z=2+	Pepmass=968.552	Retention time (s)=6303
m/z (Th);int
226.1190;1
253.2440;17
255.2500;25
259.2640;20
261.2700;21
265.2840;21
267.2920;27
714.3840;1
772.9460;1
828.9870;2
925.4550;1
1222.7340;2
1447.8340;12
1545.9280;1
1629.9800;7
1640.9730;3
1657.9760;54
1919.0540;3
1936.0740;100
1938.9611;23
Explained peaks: y6 = 714.3840, b8 2+ = 772.9460, b5 = 1222.7340, b7 = 1447.8340, a9 = 1629.9800, b9-NH3 = 1640.9730, b9 = 1657.9760
Suggested sequence: (tmtpro)-IDQEK(tmtpro)PQPIPY, probability 75%
Observed mass: 1935.089 Da

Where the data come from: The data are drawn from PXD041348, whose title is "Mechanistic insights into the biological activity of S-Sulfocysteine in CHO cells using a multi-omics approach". Sample organism: Cricetulus griseus. Sample conditions: run type: fraction series; strain: CHO-K1 GS; material: cells; extract: tryptic peptides, high pH reversed-phase fraction; fraction: fraction 3. enzyme=trypsin. Data were collected on timsTOF Pro.